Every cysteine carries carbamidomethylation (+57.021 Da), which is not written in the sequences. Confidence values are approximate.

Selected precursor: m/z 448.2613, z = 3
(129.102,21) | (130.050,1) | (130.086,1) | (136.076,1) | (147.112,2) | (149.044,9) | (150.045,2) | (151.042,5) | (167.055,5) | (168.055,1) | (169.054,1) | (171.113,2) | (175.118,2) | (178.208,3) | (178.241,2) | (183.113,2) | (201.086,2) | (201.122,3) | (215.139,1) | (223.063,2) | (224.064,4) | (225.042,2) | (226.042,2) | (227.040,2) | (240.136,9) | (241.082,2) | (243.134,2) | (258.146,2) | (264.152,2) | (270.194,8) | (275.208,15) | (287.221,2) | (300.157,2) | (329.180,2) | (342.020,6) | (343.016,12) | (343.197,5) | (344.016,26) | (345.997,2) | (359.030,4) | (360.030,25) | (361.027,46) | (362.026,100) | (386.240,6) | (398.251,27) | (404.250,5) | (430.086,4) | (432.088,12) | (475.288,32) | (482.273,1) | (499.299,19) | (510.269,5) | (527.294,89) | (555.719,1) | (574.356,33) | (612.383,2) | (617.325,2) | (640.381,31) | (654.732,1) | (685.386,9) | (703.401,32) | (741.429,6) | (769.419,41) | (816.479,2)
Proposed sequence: RLQELEVAEKK
Chance of being right: 99%
Could also be: -
PTMs: none
Chemical formula: C58H103N17O19
Explained intensity: 58%
Cleavages seen: 9 of 10
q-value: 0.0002
Protein match: Uncharacterized protein LOC113492191 (LOC113492191, A0A7E5VAN0)
Location: 125-135
Organism: Trichoplusia ni
Precursor neutral mass: 1341.762 Da
Explained peaks:
(129.102,21) <y1-H2O> | (130.050,1) <?> | (130.086,1) <y1-NH3> | (136.076,1) <?> | (147.112,2) <y1> | (149.044,9) <?> | (150.045,2) <?> | (151.042,5) <?> | (167.055,5) <?> | (168.055,1) <?> | (169.054,1) <?> | (171.113,2) <internal-VA> | (175.118,2) <?> | (178.208,3) <?> | (178.241,2) <?> | (183.113,2) <?> | (201.086,2) <internal-AE> | (201.122,3) <?> | (215.139,1) <internal-EL-CO> | (223.063,2) <?> | (224.064,4) <?> | (225.042,2) <?> | (226.042,2) <?> | (227.040,2) <?> | (240.136,9) <internal-EK-H2O> | (241.082,2) <?> | (243.134,2) <internal-EL> | (258.146,2) <internal-EK> | (264.152,2) <b4++> | (270.194,8) <b2> | (275.208,15) <y2> | (287.221,2) <?> | (300.157,2) <internal-EVA> | (329.180,2) <internal-AEK> | (342.020,6) <?> | (343.016,12) <?> | (343.197,5) <y6-H2O++> | (344.016,26) <?> | (345.997,2) <?> | (359.030,4) <?> | (360.030,25) <?> | (361.027,46) <?> | (362.026,100) <?> | (386.240,6) <y3-H2O> | (398.251,27) <b3> | (404.250,5) <y3> | (430.086,4) <?> | (432.088,12) <?> | (475.288,32) <y4> | (482.273,1) <?> | (499.299,19) <a4> | (510.269,5) <b4-NH3> | (527.294,89) <b4> | (555.719,1) <?> | (574.356,33) <y5> | (612.383,2) <a5> | (617.325,2) <?> | (640.381,31) <b5> | (654.732,1) <?> | (685.386,9) <y6-H2O> | (703.401,32) <y6> | (741.429,6) <a6> | (769.419,41) <b6> | (816.479,2) <y7>

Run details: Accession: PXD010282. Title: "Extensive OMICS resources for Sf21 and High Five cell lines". The study covers Spodoptera frugiperda and Trichoplusia ni. Cleavage enzyme: trypsin. These are deconvoluted peaks, so an ion of higher charge, the precursor included, can appear at its 1+ m/z.